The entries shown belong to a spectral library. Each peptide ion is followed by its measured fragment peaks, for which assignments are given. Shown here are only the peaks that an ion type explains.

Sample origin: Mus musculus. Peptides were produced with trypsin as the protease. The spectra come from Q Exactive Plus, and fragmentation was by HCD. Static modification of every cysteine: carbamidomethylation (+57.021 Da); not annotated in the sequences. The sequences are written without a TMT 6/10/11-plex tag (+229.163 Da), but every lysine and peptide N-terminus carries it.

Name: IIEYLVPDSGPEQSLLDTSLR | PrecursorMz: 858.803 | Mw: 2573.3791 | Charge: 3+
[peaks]
1. 136.076,23 [imm. Y]
2. 155.082,6 [GP internal]
3. 175.119,16 [y1]
4. 185.092,9 [PD-CO internal]
5. 199.108,7 [PE-CO internal]
6. 213.087,22 [PD internal]
7. 227.103,14 [PE internal]
8. 230.170,14 [cleaved tag]
9. 300.119,13 [PDS internal]
10. 315.259,6 [a1]
11. 343.254,15 [b1]
12. 355.161,11 [PEQ internal]
13. 357.140,7 [PDSG internal]
14. 375.235,9 [y3]
15. 456.338,12 [b2]
16. 476.283,39 [y4]
17. 585.381,42 [b3]
18. 591.310,23 [y5]
19. 629.836,8 [y11 2+]
20. 704.396,23 [y6]
21. 720.448,7 [a4]
22. 748.445,82 [b4]
23. 798.896,6 [y15-H2O 2+]
24. 799.396,7 [y15-NH3 2+]
25. 807.903,21 [y15 2+]
26. 817.477,14 [y7]
27. 833.534,9 [a5]
28. 861.529,100 [b5]
29. 904.510,30 [y8]
30. 960.597,64 [b6]
31. 1015.543,7 [y9-NH3]
32. 1032.569,14 [y9]
33. 1258.665,16 [y11]
34. 1315.686,8 [y12]
35. 1402.717,10 [y13]
36. 1614.799,20 [y15]
//
Assignment confidence: 99%

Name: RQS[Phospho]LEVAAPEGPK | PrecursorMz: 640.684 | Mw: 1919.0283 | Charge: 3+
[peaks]
1. 199.107,15 [PE-CO internal]
2. 227.102,18 [PE internal]
3. 230.170,41 [cleaved tag]
4. 292.179,22 [b3-H3PO4 2+]
5. 348.721,30 [b4-H3PO4 2+]
6. 376.276,32 [y1]
7. 378.726,33 [y5 2+]
8. 413.243,28 [b5-H3PO4 2+]
9. 462.231,60 [b5 2+]
10. 473.328,42 [y2]
11. 498.297,41 [b7-H3PO4 2+]
12. 511.764,45 [b6 2+]
13. 530.350,78 [y3]
14. 533.814,34 [b8-H3PO4 2+]
15. 547.284,49 [b7 2+]
16. 582.800,35 [b8 2+]
17. 608.023,23 [p-H3PO4 3+]
18. 659.392,28 [y4]
19. 756.446,100 [y5]
20. 827.483,20 [y6]
21. 898.520,16 [y7]
22. 1066.625,16 [b8-H3PO4]
//
Assignment confidence: 99%

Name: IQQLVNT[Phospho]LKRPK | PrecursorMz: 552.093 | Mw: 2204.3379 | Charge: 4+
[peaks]
1. 230.170,11 [cleaved tag]
2. 367.261,6 [y5 3+]
3. 376.276,17 [y1]
4. 473.333,5 [y2]
5. 527.598,98 [p-H3PO4 4+]
6. 527.849,100 [p-H3PO4 4+ isotope]
7. 591.909,3 [y6-H3PO4 2+]
8. 599.373,5 [b3]
9. 712.451,4 [b4]
//
Assignment confidence: 99%